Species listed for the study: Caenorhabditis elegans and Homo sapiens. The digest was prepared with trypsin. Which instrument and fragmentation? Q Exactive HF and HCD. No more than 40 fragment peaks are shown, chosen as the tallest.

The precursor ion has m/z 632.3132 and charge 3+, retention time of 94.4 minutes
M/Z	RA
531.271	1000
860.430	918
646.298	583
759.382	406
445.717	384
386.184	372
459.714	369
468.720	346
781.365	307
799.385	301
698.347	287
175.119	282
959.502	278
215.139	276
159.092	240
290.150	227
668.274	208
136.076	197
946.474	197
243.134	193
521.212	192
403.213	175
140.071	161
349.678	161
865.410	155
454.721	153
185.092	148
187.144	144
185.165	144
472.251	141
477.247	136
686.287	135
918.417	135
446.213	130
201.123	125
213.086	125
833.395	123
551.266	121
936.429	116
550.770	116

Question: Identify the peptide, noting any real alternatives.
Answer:
1) ETGNHFIHVTLDGAPMR | very strong

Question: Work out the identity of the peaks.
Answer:
| m/z | ion |
|---|---|
| 175.12 | y1 |
| 187.14 | TL-CO internal |
| 201.12 | VT internal |
| 213.09 | b2-H2O |
| 215.14 | TL internal |
| 386.18 | y3-NH3 |
| 403.21 | y3 |
| 459.71 | b8-H2O^2 |
| 468.72 | b8^2 |
| 521.21 | b5-H2O |
| 531.27 | y5 |
| 646.30 | y6 |
| 668.27 | b6-H2O |
| 686.29 | b6 |
| 759.38 | y7 |
| 781.37 | b7-H2O |
| 860.43 | y8 |
| 918.42 | b8-H2O |
| 936.43 | b8 |
| 959.50 | y9 |

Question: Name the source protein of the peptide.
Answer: Calponin-homology (CH) domain-containing protein (fln-1, U4PBJ9, Caenorhabditis elegans), residues 2013 to 2029.

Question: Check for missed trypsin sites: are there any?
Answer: There are none.

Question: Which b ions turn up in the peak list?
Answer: b6 and b8.

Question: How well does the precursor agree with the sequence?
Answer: The theoretical m/z is 632.3125, which gives an error of +1.2 ppm.